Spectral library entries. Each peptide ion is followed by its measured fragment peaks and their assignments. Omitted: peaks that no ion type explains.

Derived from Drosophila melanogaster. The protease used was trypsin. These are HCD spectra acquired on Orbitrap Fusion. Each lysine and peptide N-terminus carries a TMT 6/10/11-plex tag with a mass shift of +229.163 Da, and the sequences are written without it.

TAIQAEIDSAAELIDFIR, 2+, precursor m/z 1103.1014
(120.081 | 5) (F immonium)
(175.119 | 33) (y1)
(230.170 | 57) (cleaved tag)
(271.176 | 6) (y2-NH3)
(272.124 | 4) (int AAE)
(288.203 | 6) (y2)
(303.223 | 17) (a1)
(331.218 | 41) (b1)
(359.156 | 4) (int SAAE)
(374.260 | 19) (a2)
(376.186 | 5) (int IDF)
(384.244 | 7) (b2-H2O)
(402.255 | 86) (b2)
(418.245 | 6) (y3-NH3)
(435.271 | 93) (y3)
(487.344 | 20) (a3)
(515.339 | 60) (b3)
(533.271 | 5) (y4-NH3)
(550.298 | 9) (y4)
(615.403 | 9) (a4)
(643.397 | 57) (b4)
(663.383 | 4) (y5)
(686.440 | 5) (a5)
(714.434 | 30) (b5)
(776.466 | 19) (y6)
(815.482 | 12) (a6)
(843.477 | 56) (b6)
(956.561 | 22) (b7)
(976.546 | 5) (y8)
(1047.582 | 6) (y9)
(1071.588 | 19) (b8)
(1094.594 | 5) (parent-NH3 2+)
(1134.615 | 100) (y10)
(1158.619 | 6) (b9)
(1232.624 | 8) (y11-NH3)
(1249.642 | 35) (y11)
(1250.645 | 36) (y11 isotope)
(1362.725 | 10) (y12)
(1363.729 | 12) (y12 isotope)
(1429.735 | 5) (b12)
(1491.768 | 5) (y13)
(1492.772 | 6) (y13 isotope)
(1562.804 | 9) (y14)
(1563.807 | 13) (y14 isotope)
(1673.845 | 6) (y15-NH3)
(1674.843 | 7) (y15-NH3 isotope)
Chance of being right: 99%

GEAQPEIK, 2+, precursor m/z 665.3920
(199.108 | 1) (int PE-CO)
(200.103 | 1) (int AQ)
(227.102 | 6) (int PE)
(230.170 | 51) (cleaved tag)
(259.196 | 3) (a1)
(287.191 | 10) (b1)
(340.186 | 3) (int PEI)
(376.275 | 42) (y1)
(388.239 | 16) (a2)
(413.255 | 1) (y5-H2O 2+)
(416.234 | 38) (b2)
(459.276 | 12) (a3)
(487.271 | 38) (b3)
(489.359 | 29) (y2)
(587.334 | 31) (a4)
(597.319 | 1) (b4-H2O)
(600.391 | 2) (y3-H2O)
(615.329 | 89) (b4)
(618.402 | 6) (y3)
(656.387 | 6) (parent-H2O 2+)
(656.880 | 9) (parent-NH3 2+)
(697.444 | 2) (y4-H2O)
(712.382 | 3) (b5)
(715.455 | 100) (y4)
(813.430 | 8) (a6)
(824.398 | 1) (b6-NH3)
(825.503 | 3) (y5-H2O)
(826.486 | 8) (y5-NH3)
(841.425 | 31) (b6)
(843.513 | 6) (y5)
(914.551 | 11) (y6)
(926.514 | 6) (a7)
(954.509 | 14) (b7)
(1043.593 | 3) (y7)
Chance of being right: 99%

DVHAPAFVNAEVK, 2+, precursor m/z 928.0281
(169.097 | 6) (int AP)
(181.109 | 3) (int HA-CO)
(209.103 | 7) (int HA)
(230.170 | 45) (cleaved tag)
(237.135 | 6) (int VH)
(308.172 | 5) (int VHA)
(316.165 | 12) (int PAF)
(345.197 | 67) (b1)
(376.276 | 39) (y1)
(387.203 | 3) (int APAF)
(410.729 | 4) (b6 2+)
(415.234 | 6) (int PAFV)
(416.271 | 33) (a2)
(444.266 | 58) (b2)
(475.344 | 27) (y2)
(529.277 | 4) (int PAFVN)
(553.330 | 35) (a3)
(581.325 | 100) (b3)
(586.376 | 3) (y3-H2O)
(600.314 | 6) (int PAFVNA)
(604.387 | 14) (y3)
(624.367 | 17) (a4)
(634.350 | 2) (b4-H2O)
(652.362 | 59) (b4)
(675.424 | 17) (y4)
(749.414 | 3) (b5)
(772.440 | 4) (y5-NH3)
(789.467 | 23) (y5)
(792.456 | 2) (a6)
(820.452 | 7) (b6)
(888.536 | 13) (y6)
(939.526 | 4) (a7)
(967.520 | 7) (b7)
(1035.604 | 10) (y7)
(1048.575 | 3) (b8-H2O)
(1066.589 | 4) (b8)
(1106.641 | 5) (y8)
(1180.631 | 3) (b9)
(1186.670 | 4) (y9-NH3)
(1203.693 | 59) (y9)
(1274.731 | 14) (y10)
(1380.711 | 3) (b11)
(1411.791 | 4) (y11)
Chance of being right: 99%